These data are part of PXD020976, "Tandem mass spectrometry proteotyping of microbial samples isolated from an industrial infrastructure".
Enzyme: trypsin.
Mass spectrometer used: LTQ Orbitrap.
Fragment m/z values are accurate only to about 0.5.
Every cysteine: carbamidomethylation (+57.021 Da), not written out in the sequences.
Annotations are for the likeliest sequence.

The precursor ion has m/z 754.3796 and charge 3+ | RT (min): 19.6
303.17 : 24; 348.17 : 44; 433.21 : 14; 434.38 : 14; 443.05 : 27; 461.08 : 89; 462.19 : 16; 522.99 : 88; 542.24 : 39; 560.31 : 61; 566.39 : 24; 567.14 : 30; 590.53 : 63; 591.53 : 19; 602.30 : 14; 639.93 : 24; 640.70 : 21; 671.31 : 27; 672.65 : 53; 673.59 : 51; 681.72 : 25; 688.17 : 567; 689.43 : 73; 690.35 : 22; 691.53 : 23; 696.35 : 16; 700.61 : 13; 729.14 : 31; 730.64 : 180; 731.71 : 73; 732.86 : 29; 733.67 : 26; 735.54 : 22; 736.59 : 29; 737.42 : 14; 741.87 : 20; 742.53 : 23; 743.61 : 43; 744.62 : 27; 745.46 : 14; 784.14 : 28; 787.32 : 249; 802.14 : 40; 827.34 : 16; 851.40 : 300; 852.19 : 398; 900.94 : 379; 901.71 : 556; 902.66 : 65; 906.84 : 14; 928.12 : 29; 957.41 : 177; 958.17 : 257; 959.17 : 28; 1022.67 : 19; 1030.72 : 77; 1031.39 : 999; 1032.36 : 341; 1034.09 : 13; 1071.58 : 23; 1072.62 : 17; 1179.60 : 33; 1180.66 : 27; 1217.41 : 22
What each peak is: 957.41 = y7, 522.99 = y8^2 +S, 730.64 = y12^2, 787.32 = y13^2 +I, 851.40 = y14^2 +E, 900.94 = y15^2 +V, 688.17 = y17^3 +FI, 348.17 = b3 +SIF, 461.08 = b4 +I, 560.31 = b5 +V, 689.43 = b6 +E, 542.24 = b5-H2O, 671.31 = b6-H2O, 1031.39 = b9 or y17^2, 462.19 = b4 M+1, 690.35 = b6 M+1
Best match: SIFIVEIDNVSSQQM[Oxidation]HEIR (very high)
Calculated mass: 2260.1158 Da
Mass error: +0.5 ppm
Matched intensity: 54%
Stretches of unproven order: S1-I2, D8-S11, Q13-R19